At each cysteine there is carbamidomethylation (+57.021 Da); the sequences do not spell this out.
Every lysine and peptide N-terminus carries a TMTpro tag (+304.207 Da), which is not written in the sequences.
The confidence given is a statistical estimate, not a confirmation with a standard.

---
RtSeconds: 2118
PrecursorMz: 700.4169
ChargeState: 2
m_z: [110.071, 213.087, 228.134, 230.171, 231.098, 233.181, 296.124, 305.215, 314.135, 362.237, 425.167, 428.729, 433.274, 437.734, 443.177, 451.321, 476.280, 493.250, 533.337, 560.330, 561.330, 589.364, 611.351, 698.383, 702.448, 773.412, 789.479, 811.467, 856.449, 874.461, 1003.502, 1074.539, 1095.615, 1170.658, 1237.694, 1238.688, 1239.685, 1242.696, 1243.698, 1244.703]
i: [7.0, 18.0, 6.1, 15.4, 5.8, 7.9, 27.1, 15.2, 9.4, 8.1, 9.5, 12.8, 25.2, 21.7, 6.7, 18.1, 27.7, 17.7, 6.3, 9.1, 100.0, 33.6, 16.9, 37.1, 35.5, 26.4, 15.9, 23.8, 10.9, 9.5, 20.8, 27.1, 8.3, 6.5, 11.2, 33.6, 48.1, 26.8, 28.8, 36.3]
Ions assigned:
- 451.321: y1
- 611.351: y2
- 698.383: y3
- 811.467: y4
- 362.237: b1
- 476.280: b2
- 589.364: b3
- 702.448: b4
- 789.479: b5
- 305.215: intact tag
Suggested sequence: GNILSCK
Est. probability: 0.99
Other possibilities: n/a
Molecular formula: C48[13C]14H108N12[15N]4O17S | Monoisotopic mass: 1398.8150 Da | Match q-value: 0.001 | Termini: one end was not made by the enzyme

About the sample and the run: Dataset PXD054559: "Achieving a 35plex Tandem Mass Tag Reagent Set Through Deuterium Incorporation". Taxon: Homo sapiens. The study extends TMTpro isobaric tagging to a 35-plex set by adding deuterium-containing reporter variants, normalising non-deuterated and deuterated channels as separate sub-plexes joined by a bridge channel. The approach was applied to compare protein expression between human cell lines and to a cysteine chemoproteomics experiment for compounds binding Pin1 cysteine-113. Experimental condition: material: cells. Peptides were produced with trypsin as the protease. Method used for fragmentation: HCD.